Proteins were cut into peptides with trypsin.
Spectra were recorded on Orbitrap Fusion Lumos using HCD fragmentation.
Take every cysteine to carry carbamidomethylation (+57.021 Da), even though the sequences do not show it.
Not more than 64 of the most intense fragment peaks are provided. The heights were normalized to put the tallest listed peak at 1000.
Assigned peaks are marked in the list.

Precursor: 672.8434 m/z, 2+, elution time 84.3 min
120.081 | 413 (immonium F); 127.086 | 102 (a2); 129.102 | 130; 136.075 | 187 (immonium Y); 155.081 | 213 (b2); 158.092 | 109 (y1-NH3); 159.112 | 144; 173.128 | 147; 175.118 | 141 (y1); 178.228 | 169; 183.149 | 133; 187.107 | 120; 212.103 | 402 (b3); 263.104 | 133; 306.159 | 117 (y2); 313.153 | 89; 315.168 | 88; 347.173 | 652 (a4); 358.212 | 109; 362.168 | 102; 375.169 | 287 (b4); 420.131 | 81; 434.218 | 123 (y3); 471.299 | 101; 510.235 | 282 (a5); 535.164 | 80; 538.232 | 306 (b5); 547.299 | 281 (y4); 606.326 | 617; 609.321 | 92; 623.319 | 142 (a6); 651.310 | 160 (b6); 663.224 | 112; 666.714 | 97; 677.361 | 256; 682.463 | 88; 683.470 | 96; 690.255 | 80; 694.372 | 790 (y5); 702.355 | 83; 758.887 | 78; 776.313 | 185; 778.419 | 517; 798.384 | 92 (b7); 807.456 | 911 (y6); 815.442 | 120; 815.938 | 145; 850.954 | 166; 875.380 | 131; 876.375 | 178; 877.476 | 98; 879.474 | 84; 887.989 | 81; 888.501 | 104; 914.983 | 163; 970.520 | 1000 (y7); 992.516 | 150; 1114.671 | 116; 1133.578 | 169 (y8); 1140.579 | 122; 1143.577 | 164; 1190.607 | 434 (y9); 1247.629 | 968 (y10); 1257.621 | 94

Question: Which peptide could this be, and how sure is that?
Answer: PGGYYLFLQMR
Probability correct: 0.99

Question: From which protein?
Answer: Guanylate-binding protein 2 (Gbp2, Q9Z0E6), residues 428 to 438.